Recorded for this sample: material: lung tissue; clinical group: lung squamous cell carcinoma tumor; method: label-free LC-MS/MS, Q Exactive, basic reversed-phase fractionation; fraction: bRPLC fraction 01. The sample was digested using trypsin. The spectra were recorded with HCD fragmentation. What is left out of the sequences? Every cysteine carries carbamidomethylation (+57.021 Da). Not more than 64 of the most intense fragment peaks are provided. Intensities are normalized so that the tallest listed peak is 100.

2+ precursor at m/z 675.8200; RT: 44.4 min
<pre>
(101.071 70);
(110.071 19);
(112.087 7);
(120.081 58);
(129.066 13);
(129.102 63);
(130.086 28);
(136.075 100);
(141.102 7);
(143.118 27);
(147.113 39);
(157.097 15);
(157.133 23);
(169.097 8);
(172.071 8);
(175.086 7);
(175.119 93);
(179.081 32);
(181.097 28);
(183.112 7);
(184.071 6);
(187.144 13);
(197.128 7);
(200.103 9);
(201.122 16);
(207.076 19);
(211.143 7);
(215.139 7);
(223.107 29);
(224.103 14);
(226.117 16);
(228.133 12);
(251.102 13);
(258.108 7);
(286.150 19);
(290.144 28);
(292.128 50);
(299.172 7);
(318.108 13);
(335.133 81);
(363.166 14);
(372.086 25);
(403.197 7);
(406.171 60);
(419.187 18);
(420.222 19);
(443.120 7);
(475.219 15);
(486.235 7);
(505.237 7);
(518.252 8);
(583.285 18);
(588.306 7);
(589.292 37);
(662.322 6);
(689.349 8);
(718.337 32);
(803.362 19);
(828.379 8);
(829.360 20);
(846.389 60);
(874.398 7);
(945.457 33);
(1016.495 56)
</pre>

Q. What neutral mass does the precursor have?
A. The m/z less the proton mass (1.00728), all multiplied by 2, is 1349.625 Da.

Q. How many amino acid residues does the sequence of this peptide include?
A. 11 amino acid residues.

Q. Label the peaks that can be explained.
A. 175.12: y1 | 290.14: y2 | 419.19: y3 | 518.25: y4 | 589.29: y5 | 718.34: y6 | 846.39: y7 | 945.46: y8 | 1016.50: y9 | 207.08: b1 | 335.13: b2 | 406.17: b3 | 505.24: b4 | 828.38: y7-H2O | 829.36: y7-NH3 | 318.11: b2-NH3 | 179.08: a1 | 200.10: internal-QA | 228.13: internal-VQ | 258.11: internal-QE | 299.17: internal-QAV | 101.07: Imm-Q | 112.09: Imm-R-NH3 | 136.08: Imm-Y

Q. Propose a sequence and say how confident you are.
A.
#1 (carb)-YQAVQEAVEDR - very strong

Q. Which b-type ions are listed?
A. b1, b2, b3 and b4.